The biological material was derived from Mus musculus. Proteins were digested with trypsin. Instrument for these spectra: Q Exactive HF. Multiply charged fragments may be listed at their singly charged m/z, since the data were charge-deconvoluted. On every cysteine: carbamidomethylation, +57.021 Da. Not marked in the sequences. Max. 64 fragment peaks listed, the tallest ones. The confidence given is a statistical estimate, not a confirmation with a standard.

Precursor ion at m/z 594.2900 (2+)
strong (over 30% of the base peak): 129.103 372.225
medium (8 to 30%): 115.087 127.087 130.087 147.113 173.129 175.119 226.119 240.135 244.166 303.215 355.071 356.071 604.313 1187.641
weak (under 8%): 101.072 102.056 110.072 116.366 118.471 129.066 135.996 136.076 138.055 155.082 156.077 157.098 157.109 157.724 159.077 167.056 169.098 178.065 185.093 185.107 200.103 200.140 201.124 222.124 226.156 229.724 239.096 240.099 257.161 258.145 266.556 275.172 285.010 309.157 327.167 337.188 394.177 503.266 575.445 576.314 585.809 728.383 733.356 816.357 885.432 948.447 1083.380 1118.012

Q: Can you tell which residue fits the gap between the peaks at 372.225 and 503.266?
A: The separation is 131.041, consistent with methionine (M) at residue mass 131.040.

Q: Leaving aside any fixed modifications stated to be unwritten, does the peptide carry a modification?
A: Yes, this peptide has cyclisation to pyroglutamate on the N-terminus.

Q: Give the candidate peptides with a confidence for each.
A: [Gln->pyro-Glu]-QKSQETMPQK [high]

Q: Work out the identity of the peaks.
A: 129.103 y1-H2O | 372.225 y3 | 240.135 b2 | 147.113 y1 | 130.087 y1-NH3 | 604.313 y5 | 222.124 b2-H2O | 327.167 b3 | 101.072 imm Q | 503.266 y4 | 816.357 b7 | 258.145 y2-NH3 | 102.056 imm E | 257.161 y2-H2O | 733.356 y6 | 275.172 y2 | 309.157 b3-H2O | 948.447 y8

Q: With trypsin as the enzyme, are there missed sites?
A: The peptide has 1, after K2.

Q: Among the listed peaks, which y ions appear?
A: y1, y2, y3, y4, y5, y6 and y8.

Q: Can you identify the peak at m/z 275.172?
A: The annotation at m/z 275.172 is y2, which stands for the last 2 residues (QK), charge 1+.

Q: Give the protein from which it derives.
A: TATA box-binding protein-associated factor RNA polymerase I subunit C (Taf1c, Q6PDZ2), residues 639 to 648.